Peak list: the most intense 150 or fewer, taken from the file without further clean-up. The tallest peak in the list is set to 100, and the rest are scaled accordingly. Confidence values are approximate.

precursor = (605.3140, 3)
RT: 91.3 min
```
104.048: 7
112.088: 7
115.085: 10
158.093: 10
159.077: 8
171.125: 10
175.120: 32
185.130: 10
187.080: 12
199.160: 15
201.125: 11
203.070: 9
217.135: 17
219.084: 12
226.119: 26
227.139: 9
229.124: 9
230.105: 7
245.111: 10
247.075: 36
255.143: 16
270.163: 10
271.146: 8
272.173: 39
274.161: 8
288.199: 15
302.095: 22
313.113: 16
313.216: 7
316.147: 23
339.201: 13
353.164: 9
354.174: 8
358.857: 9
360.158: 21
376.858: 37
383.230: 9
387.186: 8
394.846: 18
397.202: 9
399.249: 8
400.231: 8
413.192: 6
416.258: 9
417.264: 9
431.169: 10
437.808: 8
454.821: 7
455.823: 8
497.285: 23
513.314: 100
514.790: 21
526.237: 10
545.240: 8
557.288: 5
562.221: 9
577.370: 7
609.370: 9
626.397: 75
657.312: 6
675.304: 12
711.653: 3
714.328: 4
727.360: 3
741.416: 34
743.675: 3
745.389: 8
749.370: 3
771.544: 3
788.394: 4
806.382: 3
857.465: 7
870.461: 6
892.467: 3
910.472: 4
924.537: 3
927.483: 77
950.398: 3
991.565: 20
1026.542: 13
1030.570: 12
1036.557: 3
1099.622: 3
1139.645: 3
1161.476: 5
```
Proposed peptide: SDLIDMLVGEDLPQLR, probability 99%
PTMs: none | Molecular formula: C78H132N20O27S | Theoretical neutral mass: 1812.9292 Da | Mass error: -4.9 ppm | Backbone bonds with an ion: 12 of 15
Annotation: 112.088 -> imm R-NH3, 158.093 -> y1-NH3, 175.120 -> y1, 203.070 -> b2, 288.199 -> y2, 302.095 -> int GED, 316.147 -> b3, 339.201 -> int LPQ, 360.158 -> int IDM, 416.258 -> y3, 513.314 -> y4, 609.370 -> y5-NH3, 626.397 -> y5, 675.304 -> b6, 741.416 -> y6, 788.394 -> b7, 870.461 -> y7, 910.472 -> y8-NH3, 927.483 -> y8, 1026.542 -> y9, 1139.645 -> y10

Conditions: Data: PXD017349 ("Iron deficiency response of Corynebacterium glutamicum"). Taxon: Corynebacterium glutamicum ATCC 13032. Sample conditions: strain: ATCC 13032; genotype: wild type; material: cells; medium: glucose minimal medium; time: late exponential phase; treatment: regular iron; dose: 36 µM iron. Proteolysis was carried out with trypsin. Spectra from TripleTOF 6600.